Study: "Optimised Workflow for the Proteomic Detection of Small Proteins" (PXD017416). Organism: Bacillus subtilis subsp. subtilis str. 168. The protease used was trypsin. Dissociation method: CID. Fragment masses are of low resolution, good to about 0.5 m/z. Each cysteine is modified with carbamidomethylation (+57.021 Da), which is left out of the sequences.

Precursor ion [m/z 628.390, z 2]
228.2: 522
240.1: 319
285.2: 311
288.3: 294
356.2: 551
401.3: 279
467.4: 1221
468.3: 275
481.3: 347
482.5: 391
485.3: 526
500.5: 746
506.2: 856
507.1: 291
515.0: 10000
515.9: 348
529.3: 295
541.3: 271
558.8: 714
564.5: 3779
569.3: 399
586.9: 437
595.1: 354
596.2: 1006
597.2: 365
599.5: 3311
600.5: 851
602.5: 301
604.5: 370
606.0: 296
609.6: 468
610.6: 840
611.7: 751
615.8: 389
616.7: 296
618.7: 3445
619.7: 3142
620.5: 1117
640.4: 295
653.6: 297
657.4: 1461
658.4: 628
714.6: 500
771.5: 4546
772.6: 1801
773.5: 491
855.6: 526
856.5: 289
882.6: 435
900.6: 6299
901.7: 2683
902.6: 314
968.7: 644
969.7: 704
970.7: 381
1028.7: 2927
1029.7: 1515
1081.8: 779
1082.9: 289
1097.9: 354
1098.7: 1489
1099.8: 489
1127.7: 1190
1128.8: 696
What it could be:
1) KVKEGDVVIIR (confidence 0.99)
Modifications: none
Monoisotopic mass: 1254.7660 Da
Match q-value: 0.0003
Precursor neutral mass: 1254.765 Da
Residues whose order the peaks leave open: none
Fragment ions: 288.3 y2, 401.3 y3, 500.5 y4, 599.5 y5, 714.6 y6, 771.5 y7, 900.6 y8, 1028.7 y9, 515.0 y9^2, 1127.7 y10, 564.5 y10^2, 228.2 b2, 356.2 b3, 485.3 b4, 657.4 b6, 855.6 b8, 968.7 b9, 1081.8 b10, 882.6 y8-H2O, 467.4 b4-H2O, 640.4 b6-NH3, 600.5 y5 M+1, 658.4 b6 M+1, 772.6 y7 M+1, 856.5 b8 M+1, 901.7 y8 M+1, 1029.7 y9 M+1, 1082.9 b10 M+1, 1128.8 y10 M+1